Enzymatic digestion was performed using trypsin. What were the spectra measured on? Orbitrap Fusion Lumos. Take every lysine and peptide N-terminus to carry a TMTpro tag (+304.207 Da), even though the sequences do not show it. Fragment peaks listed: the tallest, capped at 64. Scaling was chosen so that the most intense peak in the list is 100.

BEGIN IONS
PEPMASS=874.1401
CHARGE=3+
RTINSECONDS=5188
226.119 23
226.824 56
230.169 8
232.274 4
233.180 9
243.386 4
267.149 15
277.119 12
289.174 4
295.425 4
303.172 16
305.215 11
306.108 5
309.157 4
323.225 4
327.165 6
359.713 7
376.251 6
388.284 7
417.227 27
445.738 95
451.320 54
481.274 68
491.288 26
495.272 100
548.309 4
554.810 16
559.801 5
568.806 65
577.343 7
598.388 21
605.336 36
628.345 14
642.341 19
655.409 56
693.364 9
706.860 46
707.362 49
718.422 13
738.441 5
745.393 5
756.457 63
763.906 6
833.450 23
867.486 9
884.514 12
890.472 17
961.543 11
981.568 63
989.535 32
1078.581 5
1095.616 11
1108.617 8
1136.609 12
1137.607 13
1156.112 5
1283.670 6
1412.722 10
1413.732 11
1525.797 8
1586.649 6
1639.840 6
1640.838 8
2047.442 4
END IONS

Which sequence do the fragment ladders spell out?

The neutral mass is 2619.398 Da for the 3+ precursor at m/z 874.1401.

y series, read from the C-terminus, beginning at water plus a proton (19.018):
y1 451.320: +432.302 = K(+304.21)
y2 598.388: +147.068 = F
y3 655.409: +57.021 = G
y4 756.457: +101.048 = T
y5 884.514: +128.057 = Q
y6 981.568: +97.054 = P
y7 1095.616: +114.048 = N
Step from the final y ion to the whole peptide (MH+): 1524.79 = a gap (residues unknown)

Starting from a proton (1.007), the b series reads from the N-terminus:
b2 605.336: +604.329 = possibly H + Y, or N + W, after taking off the terminal +304.21
b3 718.422: +113.086 = L/I
b4 833.450: +115.028 = a mass that would fit D
b5 890.472: +57.022 = G
b6 989.535: +99.063 = V
b7 1136.609: +147.074 = F
b8 1283.670: +147.061 = F
b9 1412.722: +129.052 = E
b10 1525.797: +113.075 = L/I
b11 1639.840: +114.043 = N

Sequence with mass gaps: [604.329]L[115.028]GVFFELNPQTGFK. Leu and Ile weigh the same, so both are written L.

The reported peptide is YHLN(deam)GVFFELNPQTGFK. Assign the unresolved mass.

604.329: (tmtpro)-YH, 604.329 by calculation
115.028: N(deam), 115.027 by calculation
Total: 2619.398 Da calculated, 2619.398 Da from the precursor.

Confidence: confident
Peak annotations: 226.12 int PQ, 277.12 int FE, 303.17 b2(2+), 305.22 intact tag, 309.16 int PQT-H2O, 327.17 int PQT, 359.71 b3(2+), 417.23 b4(2+), 445.74 b5(2+), 451.32 y1, 491.29 y6(2+), 495.27 b6(2+), 548.31 y7(2+), 559.80 b7-H2O(2+), 568.81 b7(2+), 577.34 a2, 598.39 y2, 605.34 b2, 642.34 b8(2+), 655.41 y3, 706.86 b9(2+), 707.36 b9(2+) M+1, 718.42 b3, 738.44 y4-H2O, 756.46 y4, 833.45 b4, 867.49 y5-NH3, 884.51 y5, 890.47 b5, 961.54 a6, 981.57 y6, 989.54 b6, 1078.58 y7-NH3, 1095.62 y7, 1108.62 a7, 1136.61 b7, 1137.61 b7 M+1, 1283.67 b8, 1412.72 b9, 1413.73 b9 M+1, 1525.80 b10, 1639.84 b11, 1640.84 b11 M+1